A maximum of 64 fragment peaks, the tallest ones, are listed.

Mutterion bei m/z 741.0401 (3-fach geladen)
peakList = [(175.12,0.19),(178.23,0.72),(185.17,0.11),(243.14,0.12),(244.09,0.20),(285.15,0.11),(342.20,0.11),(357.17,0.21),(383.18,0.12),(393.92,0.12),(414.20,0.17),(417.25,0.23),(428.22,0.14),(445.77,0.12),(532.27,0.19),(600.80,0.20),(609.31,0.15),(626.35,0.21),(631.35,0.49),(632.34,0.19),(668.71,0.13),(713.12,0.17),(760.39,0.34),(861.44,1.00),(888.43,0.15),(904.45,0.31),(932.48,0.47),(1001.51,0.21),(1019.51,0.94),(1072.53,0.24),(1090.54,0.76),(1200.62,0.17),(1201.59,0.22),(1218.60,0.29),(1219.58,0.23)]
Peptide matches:
  VANELVDYVQASATEVDLER (confidence 0.99)
Calculated mass: 2220.0910 Da; Error: +3.4 ppm; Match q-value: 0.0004; Precursor neutral mass: 2220.098 Da; Residues whose order the peaks leave open: V1-N3, L5-V6, D7-Y8, L18-E19
Identified fragments: y1 (175.12) | internal EL (243.14) | b3 (285.15) | internal ELV (342.20) | b4 (414.20) | y3 (417.25) | internal ANEL (428.22) | y4 (532.27) | y11-H2O++ (600.80) | b6 (626.35) | y5 (631.35) | y6 (760.39) | y7 (861.44) | b8 (904.45) | y8 (932.48) | y9-H2O (1001.51) | y9 (1019.51) | y10-H2O (1072.53) | y10 (1090.54) | y11-NH3 (1201.59) | y11 (1218.60)

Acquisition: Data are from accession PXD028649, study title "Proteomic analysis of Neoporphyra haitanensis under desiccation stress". The sample originates from Pyropia haitanensis. The sample: material: thalli; treatment: hydrated (control). Digestion was done with trypsin. Precursors were fragmented using HCD; instrument: Orbitrap Fusion Lumos.